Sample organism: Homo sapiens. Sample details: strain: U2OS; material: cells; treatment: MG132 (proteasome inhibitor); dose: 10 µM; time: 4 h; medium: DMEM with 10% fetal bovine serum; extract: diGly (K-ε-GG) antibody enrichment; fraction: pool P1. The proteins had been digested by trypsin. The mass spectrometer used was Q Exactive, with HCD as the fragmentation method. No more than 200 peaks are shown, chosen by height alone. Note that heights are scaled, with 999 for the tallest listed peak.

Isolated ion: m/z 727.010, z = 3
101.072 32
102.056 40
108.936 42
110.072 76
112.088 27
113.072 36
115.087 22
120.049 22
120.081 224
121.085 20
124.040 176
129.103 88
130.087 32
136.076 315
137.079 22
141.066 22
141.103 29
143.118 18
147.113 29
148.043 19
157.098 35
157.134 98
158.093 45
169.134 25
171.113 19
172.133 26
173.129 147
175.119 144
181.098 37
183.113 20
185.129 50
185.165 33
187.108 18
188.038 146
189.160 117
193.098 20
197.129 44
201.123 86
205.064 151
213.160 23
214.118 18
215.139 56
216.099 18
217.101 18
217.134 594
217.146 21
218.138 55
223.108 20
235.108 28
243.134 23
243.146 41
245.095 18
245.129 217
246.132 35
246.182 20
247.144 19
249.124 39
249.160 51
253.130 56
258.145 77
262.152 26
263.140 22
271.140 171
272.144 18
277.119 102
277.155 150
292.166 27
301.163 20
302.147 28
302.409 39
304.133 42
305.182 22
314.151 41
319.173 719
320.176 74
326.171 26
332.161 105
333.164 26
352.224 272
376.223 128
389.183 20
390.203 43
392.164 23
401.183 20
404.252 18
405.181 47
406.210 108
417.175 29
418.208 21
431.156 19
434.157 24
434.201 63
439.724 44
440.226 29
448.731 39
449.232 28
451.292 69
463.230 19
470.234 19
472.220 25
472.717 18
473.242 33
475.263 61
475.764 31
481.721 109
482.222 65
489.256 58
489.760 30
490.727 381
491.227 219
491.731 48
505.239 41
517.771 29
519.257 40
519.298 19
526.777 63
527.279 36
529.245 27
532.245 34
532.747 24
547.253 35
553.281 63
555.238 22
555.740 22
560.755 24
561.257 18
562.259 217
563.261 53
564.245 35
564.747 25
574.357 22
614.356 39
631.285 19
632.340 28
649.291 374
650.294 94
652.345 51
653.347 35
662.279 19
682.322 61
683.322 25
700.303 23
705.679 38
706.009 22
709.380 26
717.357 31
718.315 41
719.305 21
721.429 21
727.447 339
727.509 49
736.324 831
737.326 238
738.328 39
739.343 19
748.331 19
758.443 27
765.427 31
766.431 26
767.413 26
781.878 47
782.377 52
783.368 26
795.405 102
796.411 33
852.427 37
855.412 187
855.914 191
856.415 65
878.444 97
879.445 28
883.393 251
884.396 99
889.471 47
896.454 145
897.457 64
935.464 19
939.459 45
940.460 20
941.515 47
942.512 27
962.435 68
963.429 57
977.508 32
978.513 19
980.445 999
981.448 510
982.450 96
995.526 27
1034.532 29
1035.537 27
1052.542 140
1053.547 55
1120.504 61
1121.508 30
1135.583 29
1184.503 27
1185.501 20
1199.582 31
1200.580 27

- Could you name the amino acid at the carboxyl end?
  R (arginine).

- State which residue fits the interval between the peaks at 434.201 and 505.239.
  The spacing of 71.038 matches alanine (A), whose residue mass is 71.037.

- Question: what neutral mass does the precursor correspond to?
  The neutral mass is 2178.008 Da, from (m/z − 1.00728) × 3.

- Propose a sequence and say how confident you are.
  YK[+114.0429]FEITVGM[+15.9949]PFSSGADGSR (99%)

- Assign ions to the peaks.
  175.119 y(1); 262.152 y(2); 319.173 y(3); 434.201 y(4); 505.239 y(5); 562.259 y(6); 649.291 y(7); 736.324 y(8); 883.393 y(9); 980.445 y(10); 490.727 y(10)++; 564.245 y(11)++; 1184.503 y(12); 406.210 b(2); 553.281 b(3); 682.322 b(4); 795.405 b(5); 896.454 b(6); 448.731 b(6)++; 995.526 b(7); 1052.542 b(8); 526.777 b(8)++; 1199.582 b(9); 158.093 y(1)-NH3; 301.163 y(3)-H2O; 302.147 y(3)-NH3; 417.175 y(4)-NH3; 631.285 y(7)-H2O; 718.315 y(8)-H2O; 962.435 y(10)-H2O; 481.721 y(10)-H2O++; 532.245 y(11)-CH4SO++; 555.238 y(11)-H2O++; 1120.504 y(12)-CH4SO; 389.183 b(2)-NH3; 878.444 b(6)-H2O; 439.724 b(6)-H2O++; 977.508 b(7)-H2O; 489.256 b(7)-H2O++; 1034.532 b(8)-H2O; 517.771 b(8)-H2O++; 1135.583 b(9)-CH4SO; 767.413 a(5); 705.679 precursor-CH4SO+++; 129.103 internal VG-CO; 157.098 internal VG; 173.129 internal TV-CO; 183.113 internal TV-H2O; 197.129 internal IT-H2O; 201.123 internal TV; 205.064 internal GM[+15.9949]; 215.139 internal IT; 216.099 internal SGA; 217.101 internal M[+15.9949]P-CO; 217.134 internal PF-CO; 235.108 internal FS; 243.134 internal EI; 245.095 internal M[+15.9949]P; 245.129 internal PF; 249.124 internal FE-CO; 258.145 internal TVG; 277.119 internal FE; 304.133 internal VGM[+15.9949]; 314.151 internal PFS-H2O; 332.161 internal PFS; 390.203 internal FEI; 392.164 internal M[+15.9949]PF; 405.181 internal TVGM[+15.9949]; 519.257 internal K[+114.0429]FE; 547.253 internal PFSSGA; 632.340 internal K[+114.0429]FEI; 102.056 imm. E; 112.088 imm. R-NH3; 120.081 imm. F; 136.076 imm. Y; 121.085 imm. F isotope; 137.079 imm. Y isotope; 218.138 internal PF-CO isotope; 246.132 internal PF isotope; 320.176 y(3) isotope; 333.164 internal PFS isotope; 440.226 b(6)-H2O++ isotope; 449.232 b(6)++ isotope; 482.222 y(10)-H2O++ isotope; 489.760 b(7)-H2O++ isotope; 491.227 y(10)++ isotope; 491.731 y(10)++ 2nd isotope; 527.279 b(8)++ isotope; 532.747 y(11)-CH4SO++ isotope; 555.740 y(11)-H2O++ isotope; 563.261 y(6) isotope; 564.747 y(11)++ isotope; 650.294 y(7) isotope; 683.322 b(4) isotope; 706.009 precursor-CH4SO+++ isotope; 737.326 y(8) isotope; 738.328 y(8) 2nd isotope; 796.411 b(5) isotope; 879.445 b(6)-H2O isotope; 884.396 y(9) isotope; 897.457 b(6) isotope; 978.513 b(7)-H2O isotope; 981.448 y(10) isotope; 982.450 y(10) 2nd isotope; 1035.537 b(8)-H2O isotope; 1053.547 b(8) isotope; 1121.508 y(12)-CH4SO isotope; 1185.501 y(12) isotope; 1200.580 b(9) isotope

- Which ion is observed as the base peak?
  The ion y(10) accounts for m/z 980.445: the last 10 residues (PFSSGADGSR), charge 1+.